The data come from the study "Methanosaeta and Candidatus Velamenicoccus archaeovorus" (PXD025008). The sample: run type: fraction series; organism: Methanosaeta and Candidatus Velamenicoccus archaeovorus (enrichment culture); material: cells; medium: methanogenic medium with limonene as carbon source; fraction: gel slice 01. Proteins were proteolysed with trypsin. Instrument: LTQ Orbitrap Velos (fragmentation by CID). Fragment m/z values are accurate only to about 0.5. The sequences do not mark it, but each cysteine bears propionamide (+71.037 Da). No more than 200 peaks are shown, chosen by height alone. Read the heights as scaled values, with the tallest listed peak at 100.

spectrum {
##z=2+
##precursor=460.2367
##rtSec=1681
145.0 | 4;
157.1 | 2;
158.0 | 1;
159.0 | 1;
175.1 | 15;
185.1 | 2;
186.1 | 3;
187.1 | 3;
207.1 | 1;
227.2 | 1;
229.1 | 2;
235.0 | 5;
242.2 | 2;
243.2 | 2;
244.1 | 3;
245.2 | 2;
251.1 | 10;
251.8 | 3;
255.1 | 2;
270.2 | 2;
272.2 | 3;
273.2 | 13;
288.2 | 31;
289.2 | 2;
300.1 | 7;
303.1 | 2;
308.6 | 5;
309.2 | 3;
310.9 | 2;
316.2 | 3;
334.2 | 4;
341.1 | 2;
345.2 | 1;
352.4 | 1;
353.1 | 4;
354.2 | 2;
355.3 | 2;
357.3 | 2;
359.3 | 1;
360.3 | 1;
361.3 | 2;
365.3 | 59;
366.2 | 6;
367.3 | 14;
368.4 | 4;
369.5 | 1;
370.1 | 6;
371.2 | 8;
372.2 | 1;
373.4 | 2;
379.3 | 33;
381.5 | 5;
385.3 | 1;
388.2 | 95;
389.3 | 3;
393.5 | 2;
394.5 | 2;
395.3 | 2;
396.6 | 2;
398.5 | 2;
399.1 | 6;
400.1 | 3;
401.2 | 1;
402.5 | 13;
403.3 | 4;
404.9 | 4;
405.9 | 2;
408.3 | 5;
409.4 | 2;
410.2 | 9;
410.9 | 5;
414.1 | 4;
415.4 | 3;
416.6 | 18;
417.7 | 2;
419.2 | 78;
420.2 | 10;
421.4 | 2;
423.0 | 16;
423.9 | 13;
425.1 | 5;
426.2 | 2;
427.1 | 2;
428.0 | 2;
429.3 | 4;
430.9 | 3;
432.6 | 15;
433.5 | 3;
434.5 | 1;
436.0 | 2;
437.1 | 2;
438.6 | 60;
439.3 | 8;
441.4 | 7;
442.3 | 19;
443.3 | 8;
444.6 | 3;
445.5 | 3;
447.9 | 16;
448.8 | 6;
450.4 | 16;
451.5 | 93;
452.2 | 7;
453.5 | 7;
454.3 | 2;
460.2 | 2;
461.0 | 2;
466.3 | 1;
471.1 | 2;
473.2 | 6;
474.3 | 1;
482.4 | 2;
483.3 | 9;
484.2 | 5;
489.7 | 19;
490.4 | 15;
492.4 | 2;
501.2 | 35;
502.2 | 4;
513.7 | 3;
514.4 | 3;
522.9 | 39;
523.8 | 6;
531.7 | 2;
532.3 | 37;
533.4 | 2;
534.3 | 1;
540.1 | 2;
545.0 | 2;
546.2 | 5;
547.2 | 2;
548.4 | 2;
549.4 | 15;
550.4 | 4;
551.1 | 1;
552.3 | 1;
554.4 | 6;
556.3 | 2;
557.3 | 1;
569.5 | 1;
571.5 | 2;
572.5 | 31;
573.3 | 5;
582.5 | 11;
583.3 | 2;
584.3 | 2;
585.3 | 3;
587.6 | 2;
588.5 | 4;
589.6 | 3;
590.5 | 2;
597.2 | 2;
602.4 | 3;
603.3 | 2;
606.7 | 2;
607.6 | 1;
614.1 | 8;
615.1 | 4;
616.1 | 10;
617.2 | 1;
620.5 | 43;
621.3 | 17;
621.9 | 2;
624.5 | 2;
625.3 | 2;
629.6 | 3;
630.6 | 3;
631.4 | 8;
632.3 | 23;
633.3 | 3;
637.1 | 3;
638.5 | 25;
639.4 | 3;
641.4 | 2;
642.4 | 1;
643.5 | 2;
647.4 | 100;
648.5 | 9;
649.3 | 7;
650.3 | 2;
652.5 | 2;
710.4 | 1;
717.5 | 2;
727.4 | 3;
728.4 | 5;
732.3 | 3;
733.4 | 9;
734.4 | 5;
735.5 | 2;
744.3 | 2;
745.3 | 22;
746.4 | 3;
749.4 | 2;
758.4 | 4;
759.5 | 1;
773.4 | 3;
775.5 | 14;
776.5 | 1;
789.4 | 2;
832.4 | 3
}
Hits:
* SGQDLMIR: 0.99
Mods: none; Measured neutral mass: 918.459 Da; Order not fixed by the main ion series: none
Fragment matches:
- y5, 647.4
- b4, 388.2
- precursor-H2O++, 451.5
- y3, 419.2
- y4, 532.3
- b5, 501.2
- y2, 288.2
- b6, 632.3
- b7, 745.3
- y7++, 416.6
- y1, 175.1
- y6, 775.5
- b3, 273.2
- y3 13C, 420.2
- b5-H2O, 483.3
- y5 13C, 648.5
- b4-NH3, 371.2
- b4-H2O, 370.1
- b7-NH3, 728.4
- b2, 145.0
- y6-NH3, 758.4
- b5 13C, 502.2
- b7-H2O, 727.4
- b6 13C, 633.3
- b4 13C, 389.3
- b7 13C, 746.4
- y4 13C, 533.4
- b4-NH3 13C, 372.2
- y6 13C, 776.5
- y6-NH3 13C, 759.5